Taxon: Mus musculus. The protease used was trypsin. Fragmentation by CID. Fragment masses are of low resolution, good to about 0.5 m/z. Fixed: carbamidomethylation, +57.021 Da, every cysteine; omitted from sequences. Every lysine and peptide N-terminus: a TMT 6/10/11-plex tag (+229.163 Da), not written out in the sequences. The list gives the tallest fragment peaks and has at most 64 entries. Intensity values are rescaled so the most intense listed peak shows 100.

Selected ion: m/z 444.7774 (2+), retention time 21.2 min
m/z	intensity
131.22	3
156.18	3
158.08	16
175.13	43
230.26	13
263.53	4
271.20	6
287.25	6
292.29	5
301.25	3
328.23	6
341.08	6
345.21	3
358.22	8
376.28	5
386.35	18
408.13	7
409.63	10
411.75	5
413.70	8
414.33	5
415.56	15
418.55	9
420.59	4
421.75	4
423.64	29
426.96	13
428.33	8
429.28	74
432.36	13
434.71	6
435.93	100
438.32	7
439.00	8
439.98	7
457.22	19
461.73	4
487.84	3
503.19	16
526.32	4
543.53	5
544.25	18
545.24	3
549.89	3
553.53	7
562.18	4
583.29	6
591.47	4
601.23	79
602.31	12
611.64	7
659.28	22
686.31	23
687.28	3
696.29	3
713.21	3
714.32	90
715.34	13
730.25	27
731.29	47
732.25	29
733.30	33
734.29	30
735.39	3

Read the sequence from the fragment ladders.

The neutral mass of the precursor (m/z 444.7774, 2+) is 887.540 Da.

The y ions, taken from the C-terminus, build up from water plus a proton (19.018):
y1 175.13: +156.11 = R
y3 345.21: +170.08 = possibly A + V, or G + L/I (order not shown)
y5 503.19: +157.98 = possibly A + S, or G + T (order not shown)
y6 602.31: +99.12 = V
End of the y ladder to MH+: 286.24 = G with the terminal +229.16

b ions in order from the N-terminus, measured from a proton (1.007):
b1 287.25: +286.24 = G with the terminal +229.16
b3 457.22: +169.97 = possibly A + V, or G + L/I (order not shown)
b4 544.25: +87.03 = S
b5 601.23: +56.98 = G
b6 714.32: +113.09 = L/I
From the last b ion to the whole peptide (MH+ - H2O): 156.22 = R

The complement of y 503.19 lies 70.86 from b 457.22: A

The matched peptide reads GVASGLR and has a calculated mass of 887.539 Da. The mass differences alone cannot distinguish L from I.

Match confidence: 0.99
What each peak is: 158.08 -> y1-NH3, 175.13 -> y1, 271.20 -> y2-NH3, 287.25 -> b1, 345.21 -> y3, 358.22 -> a2, 429.28 -> a3, 435.93 -> parent-H2O²⁺, 457.22 -> b3, 503.19 -> y5, 526.32 -> b4-H2O, 544.25 -> b4, 545.24 -> b4 isotope, 583.29 -> b5-H2O, 601.23 -> b5, 602.31 -> y6, 696.29 -> b6-H2O, 714.32 -> b6, 715.34 -> b6 isotope